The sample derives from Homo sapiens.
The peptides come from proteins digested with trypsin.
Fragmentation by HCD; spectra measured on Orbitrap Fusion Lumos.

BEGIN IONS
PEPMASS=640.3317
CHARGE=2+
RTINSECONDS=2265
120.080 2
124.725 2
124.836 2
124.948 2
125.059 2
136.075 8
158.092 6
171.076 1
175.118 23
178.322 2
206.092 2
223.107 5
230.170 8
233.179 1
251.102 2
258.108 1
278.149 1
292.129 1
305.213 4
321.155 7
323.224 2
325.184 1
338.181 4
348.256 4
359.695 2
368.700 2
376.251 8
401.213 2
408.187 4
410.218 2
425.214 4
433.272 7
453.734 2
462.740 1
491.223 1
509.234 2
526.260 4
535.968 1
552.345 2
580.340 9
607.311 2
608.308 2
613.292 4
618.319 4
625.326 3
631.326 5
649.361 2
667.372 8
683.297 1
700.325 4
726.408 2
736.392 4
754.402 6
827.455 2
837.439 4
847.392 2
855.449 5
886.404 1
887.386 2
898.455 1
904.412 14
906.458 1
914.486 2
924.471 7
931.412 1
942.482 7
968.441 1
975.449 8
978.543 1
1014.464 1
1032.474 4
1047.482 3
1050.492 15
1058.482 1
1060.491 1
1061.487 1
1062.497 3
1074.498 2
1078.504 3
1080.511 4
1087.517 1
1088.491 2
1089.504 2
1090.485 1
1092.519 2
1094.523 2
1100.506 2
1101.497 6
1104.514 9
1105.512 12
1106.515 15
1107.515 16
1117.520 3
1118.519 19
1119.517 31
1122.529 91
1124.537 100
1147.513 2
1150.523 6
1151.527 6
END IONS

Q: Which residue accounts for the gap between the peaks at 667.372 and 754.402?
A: Here the gap is 87.030, a match for serine (S) with its residue mass of 87.032.

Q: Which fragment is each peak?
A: 120.080 [immonium F], 136.075 [immonium Y], 158.092 [y1-17], 175.118 [y1], 292.129 [internal-GFS], 305.213 [tag ion], 321.155 [y2-17], 338.181 [y2], 348.256 [a1], 376.251 [b1], 408.187 [y3-17], 425.214 [y3], 433.272 [b2], 509.234 [y4-17], 526.260 [y4], 552.345 [a3], 580.340 [b3], 613.292 [y5], 631.326 [parent-18^2], 649.361 [b4-18], 667.372 [b4], 683.297 [y6-17], 700.325 [y6], 726.408 [a5], 736.392 [b5-18], 754.402 [b5], 827.455 [a6], 837.439 [b6-18], 847.392 [y7], 855.449 [b6], 886.404 [y8-18], 887.386 [y8-17], 904.412 [y8], 914.486 [a7], 924.471 [b7-18], 942.482 [b7]

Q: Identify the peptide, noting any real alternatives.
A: [TMTpro]-AGFSSTSYR
Probability correct: 99%

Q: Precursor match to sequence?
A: Computed m/z 640.3337, giving -3.2 ppm error.

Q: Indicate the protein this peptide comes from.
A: Peripherin (PRPH, P41219), residues 10 to 18.

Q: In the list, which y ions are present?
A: y1, y2, y3, y4, y5, y6, y7 and y8.

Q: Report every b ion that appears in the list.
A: b1, b2, b3, b4, b5, b6 and b7.